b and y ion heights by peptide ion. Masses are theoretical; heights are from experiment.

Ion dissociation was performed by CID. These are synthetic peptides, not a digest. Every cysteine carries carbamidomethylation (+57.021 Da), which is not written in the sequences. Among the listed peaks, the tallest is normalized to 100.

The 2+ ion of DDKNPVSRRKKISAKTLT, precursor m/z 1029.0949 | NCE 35
793.00 (I=3) = y_14^2, 850.02 (I=3) = y_15^2, 861.54 (I=2) = y_8, 862.50 (I=2) = b_15^2, 912.45 (I=2) = b_8, 913.02 (I=1) = b_16^2
914.07 (I=100) = y_16^2, 969.57 (I=10) = b_17^2, 971.58 (I=40) = y_17^2, 989.64 (I=7) = y_9, 1145.74 (I=2) = y_10

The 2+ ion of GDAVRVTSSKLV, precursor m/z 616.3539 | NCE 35
231.17 (I=4) = y_2, 343.16 (I=2) = b_4, 350.19 (I=2) = b_7^2, 359.27 (I=2) = y_3, 445.28 (I=1) = y_8^2, 446.30 (I=2) = y_4
494.81 (I=2) = y_9^2, 499.26 (I=39) = b_5, 501.27 (I=9) = b_10^2, 530.33 (I=30) = y_10^2, 533.33 (I=3) = y_5, 557.81 (I=100) = b_11^2
587.84 (I=3) = y_11^2, 598.33 (I=29) = b_6, 634.38 (I=2) = y_6, 699.38 (I=8) = b_7, 733.45 (I=2) = y_7, 786.41 (I=8) = b_8
873.44 (I=14) = b_9, 889.55 (I=1) = y_8, 1001.54 (I=20) = b_10

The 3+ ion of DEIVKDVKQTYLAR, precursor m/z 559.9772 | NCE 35
175.12 (I=2) = y_1, 245.08 (I=21) = b_2, 246.16 (I=7) = y_2, 358.16 (I=17) = b_3, 359.24 (I=12) = y_3, 376.21 (I=6) = y_6^2
440.26 (I=9) = y_7^2, 457.23 (I=9) = b_4, 464.26 (I=2) = b_8^2, 489.79 (I=100) = y_8^2, 522.30 (I=42) = y_4, 528.29 (I=11) = b_9^2
547.30 (I=3) = y_9^2, 578.81 (I=2) = b_10^2, 585.32 (I=5) = b_5, 611.35 (I=20) = y_10^2, 623.35 (I=40) = y_5, 660.35 (I=1) = b_11^2
660.89 (I=44) = y_11^2, 700.35 (I=82) = b_6, 716.89 (I=2) = b_12^2, 717.43 (I=31) = y_12^2, 751.41 (I=46) = y_6, 752.41 (I=19) = b_13^2
781.95 (I=2) = y_13^2, 799.42 (I=15) = b_7, 879.50 (I=2) = y_7, 927.51 (I=15) = b_8, 978.57 (I=2) = y_8, 1093.60 (I=2) = y_9

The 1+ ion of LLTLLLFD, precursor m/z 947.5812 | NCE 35
328.22 (I=3) = b_3, 394.20 (I=2) = y_3, 441.31 (I=7) = b_4, 507.28 (I=3) = y_4, 554.39 (I=29) = b_5, 620.37 (I=4) = y_5
667.48 (I=62) = b_6, 721.41 (I=6) = y_6, 814.54 (I=100) = b_7, 834.50 (I=17) = y_7

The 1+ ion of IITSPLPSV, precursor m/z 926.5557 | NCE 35
302.17 (I=39) = y_3, 415.26 (I=7) = y_4, 512.31 (I=100) = y_5, 599.34 (I=32) = y_6, 625.39 (I=78) = b_6, 700.39 (I=31) = y_7
722.44 (I=6) = b_7, 809.48 (I=17) = b_8, 813.47 (I=2) = y_8

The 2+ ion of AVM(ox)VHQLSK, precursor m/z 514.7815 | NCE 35
171.11 (I=7) = b_2, 234.14 (I=12) = y_2, 318.15 (I=30) = b_3, 347.23 (I=12) = y_3, 356.21 (I=2) = y_6^2, 398.21 (I=26) = b_7^2
417.22 (I=5) = b_4, 429.73 (I=100) = y_7^2, 441.73 (I=4) = b_8^2, 475.29 (I=26) = y_4, 479.26 (I=21) = y_8^2, 554.28 (I=14) = b_5
612.35 (I=44) = y_5, 682.33 (I=12) = b_6, 711.41 (I=40) = y_6, 795.42 (I=21) = b_7, 858.45 (I=30) = y_7, 882.45 (I=14) = b_8

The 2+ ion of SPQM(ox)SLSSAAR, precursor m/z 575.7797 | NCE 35
175.12 (I=6) = y_1, 185.09 (I=8) = b_2, 246.16 (I=13) = y_2, 313.15 (I=8) = b_3, 317.19 (I=17) = y_3, 346.19 (I=11) = y_7^2
404.23 (I=53) = y_4, 460.19 (I=30) = b_4, 483.74 (I=96) = y_9^2, 491.26 (I=100) = y_5, 532.26 (I=66) = y_10^2, 547.22 (I=19) = b_5
604.34 (I=36) = y_6, 660.30 (I=17) = b_6, 691.37 (I=89) = y_7, 747.33 (I=9) = b_7, 834.37 (I=4) = b_8, 838.41 (I=68) = y_8
905.40 (I=6) = b_9, 966.47 (I=36) = y_9, 976.44 (I=8) = b_10